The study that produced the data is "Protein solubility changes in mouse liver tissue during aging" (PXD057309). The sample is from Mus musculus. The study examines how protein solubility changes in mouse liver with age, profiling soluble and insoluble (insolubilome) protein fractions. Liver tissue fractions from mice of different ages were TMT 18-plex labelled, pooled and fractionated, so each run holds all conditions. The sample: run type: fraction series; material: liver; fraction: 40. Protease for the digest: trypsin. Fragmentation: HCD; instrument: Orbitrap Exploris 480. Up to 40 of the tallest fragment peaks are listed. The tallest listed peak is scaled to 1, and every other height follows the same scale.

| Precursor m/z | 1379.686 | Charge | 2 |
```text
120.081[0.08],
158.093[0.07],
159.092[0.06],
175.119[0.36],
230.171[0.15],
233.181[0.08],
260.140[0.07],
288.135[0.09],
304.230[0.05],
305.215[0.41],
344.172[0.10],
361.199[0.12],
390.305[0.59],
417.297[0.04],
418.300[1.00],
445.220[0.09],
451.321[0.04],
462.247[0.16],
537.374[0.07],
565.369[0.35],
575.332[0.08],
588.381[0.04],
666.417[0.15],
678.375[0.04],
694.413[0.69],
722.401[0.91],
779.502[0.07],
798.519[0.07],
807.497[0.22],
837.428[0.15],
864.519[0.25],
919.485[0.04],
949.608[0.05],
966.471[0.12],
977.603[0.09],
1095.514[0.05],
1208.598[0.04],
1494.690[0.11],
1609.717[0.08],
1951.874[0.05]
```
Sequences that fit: {"(+304.21)-IFELGLGDDDGNLEEDFITWR": "99%"}
Mods: a TMTpro tag on the N-terminus
Cleavages seen: 17 of 20
Source protein: NADPH--cytochrome P450 reductase (Por, P37040)
Stretches of unproven order: G7-D8, D10-N12
Interpreted peaks: imm(F) 120.081; y1-NH3 158.093; imm(W) 159.092; y1 175.119; internal-TW-CO 260.140; internal-TW 288.135; intact tag 305.215; y2-NH3 344.172; y2 361.199; a1 390.305; b1 418.300; y3-NH3 445.220; y3 462.247; a2 537.374; b2 565.369; y4 575.332; a3 666.417; b3 694.413; y5 722.401; a4 779.502; b4 807.497; y6 837.428; b5 864.519; a6 949.608; y7 966.471; b6 977.603; y8 1095.514; y9 1208.598; y12 1494.690; y13 1609.717; y17 1951.874